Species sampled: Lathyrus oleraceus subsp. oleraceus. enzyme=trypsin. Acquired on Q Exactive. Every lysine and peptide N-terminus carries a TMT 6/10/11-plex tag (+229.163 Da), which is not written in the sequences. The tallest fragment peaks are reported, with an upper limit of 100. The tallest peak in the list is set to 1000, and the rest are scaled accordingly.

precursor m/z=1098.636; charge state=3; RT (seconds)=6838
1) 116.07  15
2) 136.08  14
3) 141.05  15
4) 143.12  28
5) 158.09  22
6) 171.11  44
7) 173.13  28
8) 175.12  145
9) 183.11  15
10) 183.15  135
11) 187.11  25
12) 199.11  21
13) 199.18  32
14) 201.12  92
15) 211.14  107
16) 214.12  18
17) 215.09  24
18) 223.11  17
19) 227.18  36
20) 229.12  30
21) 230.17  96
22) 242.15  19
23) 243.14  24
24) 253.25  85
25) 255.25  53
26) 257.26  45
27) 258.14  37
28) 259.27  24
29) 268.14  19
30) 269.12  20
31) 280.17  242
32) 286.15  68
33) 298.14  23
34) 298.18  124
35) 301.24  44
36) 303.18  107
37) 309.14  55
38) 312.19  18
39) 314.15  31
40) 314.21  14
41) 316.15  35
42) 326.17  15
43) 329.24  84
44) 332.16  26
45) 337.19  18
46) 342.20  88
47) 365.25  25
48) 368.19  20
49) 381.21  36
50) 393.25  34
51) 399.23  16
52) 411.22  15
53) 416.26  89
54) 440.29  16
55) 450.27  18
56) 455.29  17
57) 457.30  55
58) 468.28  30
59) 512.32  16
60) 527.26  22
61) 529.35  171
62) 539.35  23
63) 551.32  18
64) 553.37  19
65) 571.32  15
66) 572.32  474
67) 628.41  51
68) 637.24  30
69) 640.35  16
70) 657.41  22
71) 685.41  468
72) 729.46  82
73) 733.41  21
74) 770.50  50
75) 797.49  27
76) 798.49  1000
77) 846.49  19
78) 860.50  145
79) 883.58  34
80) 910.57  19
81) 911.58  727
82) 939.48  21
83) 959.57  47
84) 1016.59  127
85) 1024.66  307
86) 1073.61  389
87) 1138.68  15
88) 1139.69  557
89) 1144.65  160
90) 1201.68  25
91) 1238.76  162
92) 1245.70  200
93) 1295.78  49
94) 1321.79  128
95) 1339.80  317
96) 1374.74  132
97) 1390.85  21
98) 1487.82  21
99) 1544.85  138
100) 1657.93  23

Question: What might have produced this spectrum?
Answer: {"VQDLLLLDVTPLSLGLETAGGVMTVLIQR": "secure, 99%"}

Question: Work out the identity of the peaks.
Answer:
  143.12 int(LG-28)
  158.09 y1-17
  171.11 int(LG)
  173.13 int(VT-28)
  175.12 y1
  183.11 int(VT-18)
  183.15 int(PL-28)
  199.11 int(TP)
  199.18 int(LL-28)
  201.12 int(VT)
  211.14 int(PL)
  214.12 int(GGV)
  227.18 int(LL)
  229.12 int(DL)
  230.17 cleaved tag
  242.15 int(IQ)
  243.14 int(LE)
  258.14 int(SLG)
  280.17 int(VTP-18)
  286.15 y2-17
  298.14 int(DVT-18)
  298.18 int(VTP)
  301.24 a1
  303.18 y2
  312.19 int(TPL)
  314.15 int(VMT-18)
  314.21 int(LSL)
  316.15 int(DVT)
  329.24 b1
  332.16 int(VMT)
  342.20 int(DLL)
  399.23 y3-17
  416.26 y3
  455.29 int(DLLL)
  457.30 b2
  468.28 int(PLSLG)
  512.32 y4-17
  529.35 y4
  572.32 b3
  628.41 y5
  657.41 a4
  685.41 b4
  729.46 y6
  770.50 a5
  798.49 b5
  860.50 y7
  883.58 a6
  911.58 b6
  959.57 y8
  1016.59 y9
  1024.66 b7
  1073.61 y10
  1139.69 b8
  1144.65 y11
  1238.76 b9
  1245.70 y12
  1321.79 b10-18
  1339.80 b10
  1374.74 y13
  1487.82 y14
  1544.85 y15
  1657.93 y16

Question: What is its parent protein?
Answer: Mediator of RNA polymerase II transcription subunit 37c (KIW84_031828, A0A9D4XTA7, Pisum sativum), residues 394 to 422; the same sequence is also encoded elsewhere (other genes: 4).

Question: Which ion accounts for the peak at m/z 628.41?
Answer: At m/z 628.41 the ion is y5, which denotes the last 5 residues (VLIQR), charge 1+.

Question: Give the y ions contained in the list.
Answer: y1, y2, y3, y4, y5, y6, y7, y8, y9, y10, y11, y12, y13, y14, y15 and y16.

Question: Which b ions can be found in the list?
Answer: b1, b2, b3, b4, b5, b6, b7, b8, b9 and b10.